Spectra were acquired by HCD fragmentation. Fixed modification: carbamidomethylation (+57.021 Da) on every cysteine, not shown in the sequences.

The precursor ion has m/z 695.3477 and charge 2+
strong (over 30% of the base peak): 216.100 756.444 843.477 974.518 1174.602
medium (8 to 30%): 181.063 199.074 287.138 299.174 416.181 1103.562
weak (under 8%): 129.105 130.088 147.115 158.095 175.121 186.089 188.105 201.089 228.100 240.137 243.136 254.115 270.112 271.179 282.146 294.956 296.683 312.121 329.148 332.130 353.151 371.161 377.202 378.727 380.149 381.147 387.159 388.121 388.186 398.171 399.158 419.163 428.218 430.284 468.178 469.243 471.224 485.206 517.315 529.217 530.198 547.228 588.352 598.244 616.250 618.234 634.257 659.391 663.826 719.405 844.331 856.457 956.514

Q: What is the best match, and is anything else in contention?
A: SQAEMSPAASAAIR
Confidence: confident, 99%
Runners-up: none found

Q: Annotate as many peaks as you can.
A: 175.121 = y1 +R, 430.284 = y4 +AAI, 517.315 = y5 +S, 588.352 = y6 +A, 659.391 = y7 +A, 756.444 = y8 +P, 378.727 = y8²⁺, 843.477 = y9 +S, 974.518 = y10 +M, 1103.562 = y11 +E, 1174.602 = y12 +A, 216.100 = b2 +SQ, 287.138 = b3 +A, 416.181 = b4 +E, 547.228 = b5 +M, 634.257 = b6 +S, 158.095 = y1-NH3, 271.179 = y2-NH3, 956.514 = y10-H2O, 199.074 = b2-NH3, 270.112 = b3-NH3, 398.171 = b4-H2O, 399.158 = b4-NH3, 529.217 = b5-H2O, 530.198 = b5-NH3, 616.250 = b6-H2O, 188.105 = a2, 388.186 = a4, 201.089 = internal AE, 240.137 = internal PAA, 329.148 = internal QAE, 332.130 = internal AEM, 419.163 = internal AEMS, 469.243 = internal PAASAA